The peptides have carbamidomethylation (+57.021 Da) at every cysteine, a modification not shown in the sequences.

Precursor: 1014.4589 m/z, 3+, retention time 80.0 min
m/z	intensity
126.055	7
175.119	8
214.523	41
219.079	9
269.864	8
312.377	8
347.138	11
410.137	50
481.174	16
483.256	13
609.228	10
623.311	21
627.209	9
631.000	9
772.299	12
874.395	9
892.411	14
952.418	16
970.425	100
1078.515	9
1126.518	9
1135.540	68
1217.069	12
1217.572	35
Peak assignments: 623.311 y_5 | 892.411 y_8 +GPD | 1078.515 y_10 +SV | 1135.540 y_22^2 | 1217.069 y_23^2 +Y | 410.137 b_3 +DFM[+15.9949] | 481.174 b_4 +A | 609.228 b_5 +Q | 772.299 b_6 +Y | 874.395 b_16^2 | 1126.518 y_22-18^2 | 219.079 internal M[+15.9949]A | 347.138 internal M[+15.9949]AQ | 483.256 internal PATNV | 1217.572 y_23^2 iso1
Peptide: DFM[+15.9949]AQYPATNVEVAGHTDSVGPDAYNQK (prob. 90%)
Molecular formula: C131H193N35O47S | Intensity explained: 59% | Bond coverage: 8 of 27 | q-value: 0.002 | Neutral mass: 3040.355 Da

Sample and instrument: Cleaved with trypsin. The peptides were measured on Q Exactive HF.